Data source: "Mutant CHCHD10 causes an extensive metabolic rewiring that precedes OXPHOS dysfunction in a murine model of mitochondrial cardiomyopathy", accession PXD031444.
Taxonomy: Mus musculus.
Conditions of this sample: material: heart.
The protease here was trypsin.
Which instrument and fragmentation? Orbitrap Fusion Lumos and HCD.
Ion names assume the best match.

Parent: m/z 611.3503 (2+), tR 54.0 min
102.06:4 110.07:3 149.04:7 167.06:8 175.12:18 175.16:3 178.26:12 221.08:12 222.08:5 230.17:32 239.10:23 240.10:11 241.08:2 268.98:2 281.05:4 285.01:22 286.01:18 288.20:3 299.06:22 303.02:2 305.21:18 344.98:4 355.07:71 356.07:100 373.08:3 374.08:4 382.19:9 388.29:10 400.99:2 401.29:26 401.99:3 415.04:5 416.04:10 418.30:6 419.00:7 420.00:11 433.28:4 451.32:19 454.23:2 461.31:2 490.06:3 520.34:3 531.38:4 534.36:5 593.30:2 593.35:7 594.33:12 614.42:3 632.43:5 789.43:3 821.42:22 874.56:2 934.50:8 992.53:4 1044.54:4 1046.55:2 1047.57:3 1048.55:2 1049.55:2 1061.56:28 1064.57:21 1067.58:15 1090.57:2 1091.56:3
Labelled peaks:
y1: 175.12
y2: 288.20
y3: 401.29
y6: 789.43
b1: 433.28
b2: 593.30
b4: 821.42
b5: 934.50
whole tag: 305.21
Sequence: (+304.21)-QC(+57.02)LDLLR
Assignment confidence: fairly confident, 90%
Chemical formula: C46[13C]7H93N13[15N]2O15S | Monoisotopic mass: 1220.6872 Da | Precursor error: -0.9 ppm | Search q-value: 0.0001 | Source protein: Eukaryotic translation initiation factor 3 subunit A (Eif3a, P23116) | Measured neutral mass: 1220.686 Da | Residues the ladder does not order: L3-D4